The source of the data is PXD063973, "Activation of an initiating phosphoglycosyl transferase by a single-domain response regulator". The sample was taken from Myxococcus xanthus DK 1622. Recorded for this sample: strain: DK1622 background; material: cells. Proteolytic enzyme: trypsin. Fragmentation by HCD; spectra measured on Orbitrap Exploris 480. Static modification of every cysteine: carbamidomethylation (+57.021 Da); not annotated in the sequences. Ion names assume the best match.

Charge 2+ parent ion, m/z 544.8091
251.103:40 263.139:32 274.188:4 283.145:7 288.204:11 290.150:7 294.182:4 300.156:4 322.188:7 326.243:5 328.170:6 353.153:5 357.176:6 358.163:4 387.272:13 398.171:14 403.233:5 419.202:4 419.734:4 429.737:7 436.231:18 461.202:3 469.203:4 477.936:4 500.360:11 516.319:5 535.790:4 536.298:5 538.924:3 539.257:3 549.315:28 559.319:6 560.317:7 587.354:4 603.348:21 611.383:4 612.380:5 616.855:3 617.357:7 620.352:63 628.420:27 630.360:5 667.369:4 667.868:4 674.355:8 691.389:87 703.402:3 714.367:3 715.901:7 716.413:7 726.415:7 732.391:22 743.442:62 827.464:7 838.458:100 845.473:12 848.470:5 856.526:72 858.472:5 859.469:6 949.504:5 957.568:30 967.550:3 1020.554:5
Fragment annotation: [(288.204, "y2"), (326.243, "IVI internal"), (328.170, "b3-H2O"), (357.176, "LDQ internal"), (387.272, "y3"), (461.202, "b4"), (500.360, "y4"), (536.298, "p-NH3^2"), (611.383, "y5-NH3"), (628.420, "y5"), (726.415, "y6-NH3"), (743.442, "y6"), (856.526, "y7"), (957.568, "y8")]
Candidate sequences:
- MTLDQIVIR: very high
PTMs: none | Formula: C47H85N13O14S | Intensity explained: 29% | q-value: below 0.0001 | Protein match: Amino acid adenyltransferase (MXAN_4305, Q1D4E3) | Organism: Myxococcus xanthus | Residues the ladder does not order: I8-R9
Probable co-eluting peptide: DELESLLDR [z=2] - b3 358.163, y3 403.233, y5 603.348, y6 732.391, y7 845.473